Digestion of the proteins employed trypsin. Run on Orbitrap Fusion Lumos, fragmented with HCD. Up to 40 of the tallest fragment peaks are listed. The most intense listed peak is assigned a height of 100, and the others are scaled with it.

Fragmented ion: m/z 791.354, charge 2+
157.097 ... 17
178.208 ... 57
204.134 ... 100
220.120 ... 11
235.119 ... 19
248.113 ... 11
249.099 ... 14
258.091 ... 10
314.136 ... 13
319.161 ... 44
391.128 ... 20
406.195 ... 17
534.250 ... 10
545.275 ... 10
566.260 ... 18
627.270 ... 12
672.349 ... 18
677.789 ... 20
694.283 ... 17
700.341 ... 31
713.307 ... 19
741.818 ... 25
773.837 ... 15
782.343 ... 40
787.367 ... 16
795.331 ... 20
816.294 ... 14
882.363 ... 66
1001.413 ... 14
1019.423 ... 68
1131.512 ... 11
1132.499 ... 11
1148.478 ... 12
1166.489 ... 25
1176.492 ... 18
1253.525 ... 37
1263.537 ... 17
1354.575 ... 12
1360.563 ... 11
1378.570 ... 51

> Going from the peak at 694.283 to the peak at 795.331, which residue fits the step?
Peak-to-peak difference 101.048; matches threonine (T), residue mass 101.048.

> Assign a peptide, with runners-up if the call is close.
VGATSFHSTC(cam)QSN(deam)GK (99%)

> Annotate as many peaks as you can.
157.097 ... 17 [b2]
178.208 ... 57 [?]
204.134 ... 100 [y2]
220.120 ... 11 [?]
235.119 ... 19 [?]
248.113 ... 11 [?]
249.099 ... 14 [?]
258.091 ... 10 [?]
314.136 ... 13 [?]
319.161 ... 44 [y3]
391.128 ... 20 [?]
406.195 ... 17 [y4]
534.250 ... 10 [y5]
545.275 ... 10 [b6-H2O]
566.260 ... 18 [?]
627.270 ... 12 [y11²⁺]
672.349 ... 18 [a7]
677.789 ... 20 [y12²⁺]
694.283 ... 17 [y6]
700.341 ... 31 [b7]
713.307 ... 19 [y13²⁺]
741.818 ... 25 [y14²⁺]
773.837 ... 15 [?]
782.343 ... 40 [prec-H2O²⁺]
787.367 ... 16 [b8]
795.331 ... 20 [y7]
816.294 ... 14 [?]
882.363 ... 66 [y8]
1001.413 ... 14 [y9-H2O]
1019.423 ... 68 [y9]
1131.512 ... 11 [?]
1132.499 ... 11 [?]
1148.478 ... 12 [y10-H2O]
1166.489 ... 25 [y10]
1176.492 ... 18 [?]
1253.525 ... 37 [y11]
1263.537 ... 17 [b12]
1354.575 ... 12 [y12]
1360.563 ... 11 [b13-H2O]
1378.570 ... 51 [b13]

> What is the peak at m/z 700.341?
m/z: 700.341 | Ion: b7 | Description: the first 7 residues (VGATSFH), charge 1+

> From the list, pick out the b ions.
b2, b7, b8, b12 and b13.

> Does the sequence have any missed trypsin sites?
Zero.